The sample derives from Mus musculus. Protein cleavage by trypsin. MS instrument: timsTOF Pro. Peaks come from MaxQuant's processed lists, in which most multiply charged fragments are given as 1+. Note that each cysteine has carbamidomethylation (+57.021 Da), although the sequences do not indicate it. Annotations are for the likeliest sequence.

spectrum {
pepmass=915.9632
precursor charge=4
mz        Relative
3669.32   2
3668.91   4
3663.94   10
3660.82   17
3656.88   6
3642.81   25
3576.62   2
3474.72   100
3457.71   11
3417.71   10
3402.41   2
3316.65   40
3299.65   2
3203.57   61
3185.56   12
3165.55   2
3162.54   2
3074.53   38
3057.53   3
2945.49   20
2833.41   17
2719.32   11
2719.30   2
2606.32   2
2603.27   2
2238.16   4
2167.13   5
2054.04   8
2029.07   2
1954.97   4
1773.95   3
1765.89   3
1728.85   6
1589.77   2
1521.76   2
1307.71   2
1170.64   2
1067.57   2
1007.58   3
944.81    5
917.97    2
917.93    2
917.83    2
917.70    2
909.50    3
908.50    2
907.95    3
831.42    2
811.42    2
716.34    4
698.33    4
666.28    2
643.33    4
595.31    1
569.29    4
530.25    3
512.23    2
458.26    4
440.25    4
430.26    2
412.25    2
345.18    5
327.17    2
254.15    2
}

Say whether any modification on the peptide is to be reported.
No modifications to list.

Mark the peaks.
595.31: y5; 908.50: y8 +SIL; 1007.58: y9 +V; 1170.64: y10 +Y; 1307.71: y11 +H; 1954.97: y18; 2054.04: y19 +V; 2167.13: y20 +I; 2238.16: y21 +A; 2719.32: y25; 944.81: y26^3 +I; 2945.49: y27 +I; 3074.53: y28 +E; 3203.57: y29 +E; 3316.65: y30 +L; 3417.71: y31 +T; 3474.72: y32 +G; 345.18: b4; 458.26: b5 +L; 716.34: b7 +EE; 831.42: y15-H2O^2; 3057.53: y28-NH3; 3185.56: y29-H2O; 3299.65: y30-NH3; 3457.71: y32-NH3; 1728.85: y32-H2O^2; 327.17: b4-H2O; 440.25: b5-H2O; 569.29: b6-H2O; 698.33: b7-H2O; 811.42: b8-H2O; 1589.77: b15-H2O; 430.26: a5; 3660.82: precursor

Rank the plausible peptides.
SVGTLEEIIDDNHAIVSTSVGSEHYVSILSFVDK [99%]

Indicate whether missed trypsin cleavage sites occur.
There are none.

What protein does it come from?
26S proteasome regulatory subunit 4 (Psmc1, P62192), residues 108 to 141.

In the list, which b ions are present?
b4, b5 and b7.